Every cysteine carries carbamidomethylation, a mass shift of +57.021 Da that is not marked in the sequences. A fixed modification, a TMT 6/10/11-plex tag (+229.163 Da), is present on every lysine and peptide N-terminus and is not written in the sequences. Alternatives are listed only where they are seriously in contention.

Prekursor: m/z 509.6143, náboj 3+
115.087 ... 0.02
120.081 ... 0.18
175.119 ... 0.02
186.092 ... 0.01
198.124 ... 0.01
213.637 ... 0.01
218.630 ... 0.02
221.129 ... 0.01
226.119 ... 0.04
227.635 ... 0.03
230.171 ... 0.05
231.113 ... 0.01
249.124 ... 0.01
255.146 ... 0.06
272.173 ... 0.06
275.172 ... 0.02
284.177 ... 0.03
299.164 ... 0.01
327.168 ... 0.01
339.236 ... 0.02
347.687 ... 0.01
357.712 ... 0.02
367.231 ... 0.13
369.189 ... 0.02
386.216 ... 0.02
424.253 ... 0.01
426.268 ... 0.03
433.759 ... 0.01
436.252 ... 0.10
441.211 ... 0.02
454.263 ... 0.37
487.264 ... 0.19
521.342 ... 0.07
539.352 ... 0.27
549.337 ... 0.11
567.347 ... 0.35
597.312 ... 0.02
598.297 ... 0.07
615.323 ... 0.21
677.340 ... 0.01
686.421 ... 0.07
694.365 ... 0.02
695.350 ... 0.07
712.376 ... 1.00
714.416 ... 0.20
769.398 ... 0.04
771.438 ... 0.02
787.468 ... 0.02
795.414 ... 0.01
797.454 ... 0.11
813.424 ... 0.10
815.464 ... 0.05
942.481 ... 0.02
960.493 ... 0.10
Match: HSIFTPQTNPR
Confidence: 99%
Monoisotopic mass: 1525.8204 Da | Intensity explained: 95% | Bond coverage: 10 of 10 | Source protein: Plasminogen (Plg, P20918) | Position in protein: 513-523 | Protein's organism: Mus musculus
Matched peaks: 120.081 = imm. F; 175.119 = y_1; 198.124 = internal-PQ-CO; 218.630 = b_2-H2O++; 221.129 = internal-FT-CO; 226.119 = internal-PQ; 227.635 = b_2++; 230.171 = tag ion; 231.113 = internal-FT-H2O; 249.124 = internal-FT; 255.146 = y_2-NH3; 272.173 = y_2; 275.172 = b_3-H2O++; 284.177 = b_3++; 327.168 = internal-TPQ; 339.236 = a_1; 347.687 = y_6-H2O++; 357.712 = b_4++; 367.231 = b_1; 369.189 = y_3-NH3; 386.216 = y_3; 426.268 = a_2; 436.252 = b_2-H2O; 441.211 = internal-PQTN; 454.263 = b_2; 487.264 = y_4; 539.352 = a_3; 549.337 = b_3-H2O; 567.347 = b_3; 597.312 = y_5-H2O; 598.297 = y_5-NH3; 615.323 = y_5; 686.421 = a_4; 694.365 = y_6-H2O; 695.350 = y_6-NH3; 712.376 = y_6; 714.416 = b_4; 787.468 = a_5; 795.414 = y_7-H2O; 797.454 = b_5-H2O; 813.424 = y_7; 815.464 = b_5; 942.481 = y_8-H2O; 960.493 = y_8

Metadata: Taxon: Mus musculus. Experimental condition: strain: C57BL/6J background; material: liver; tmt channels: wild type and ob/ob mouse livers. The digesting enzyme was trypsin. Mass spectrometer: Orbitrap Fusion Lumos. The software merged each recognised isotope cluster into one peak at charge 1.